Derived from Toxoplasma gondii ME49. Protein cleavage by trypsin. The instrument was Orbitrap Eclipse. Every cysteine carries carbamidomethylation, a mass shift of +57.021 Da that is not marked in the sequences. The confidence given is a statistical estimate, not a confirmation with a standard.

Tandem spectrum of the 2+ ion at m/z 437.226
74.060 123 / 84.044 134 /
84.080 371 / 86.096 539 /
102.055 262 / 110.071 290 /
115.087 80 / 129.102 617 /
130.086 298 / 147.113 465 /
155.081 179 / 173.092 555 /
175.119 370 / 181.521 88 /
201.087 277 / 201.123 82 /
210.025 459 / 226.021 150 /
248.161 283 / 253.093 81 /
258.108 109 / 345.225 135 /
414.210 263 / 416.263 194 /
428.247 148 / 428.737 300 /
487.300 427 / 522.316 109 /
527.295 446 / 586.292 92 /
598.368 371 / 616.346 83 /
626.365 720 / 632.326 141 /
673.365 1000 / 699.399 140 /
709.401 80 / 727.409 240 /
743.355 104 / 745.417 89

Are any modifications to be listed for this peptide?
None to report.

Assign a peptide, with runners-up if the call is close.
AEGEAAAVR
Chance of being right: 0.99

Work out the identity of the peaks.
84.044 -> E-H2O immonium; 102.055 -> E immonium; 173.092 -> a2; 175.119 -> y1; 201.087 -> b2; 258.108 -> b3; 345.225 -> y3; 416.263 -> y4; 487.300 -> y5; 616.346 -> y6; 673.365 -> y7

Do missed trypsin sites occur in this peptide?
Zero missed sites.

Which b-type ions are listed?
b2 and b3.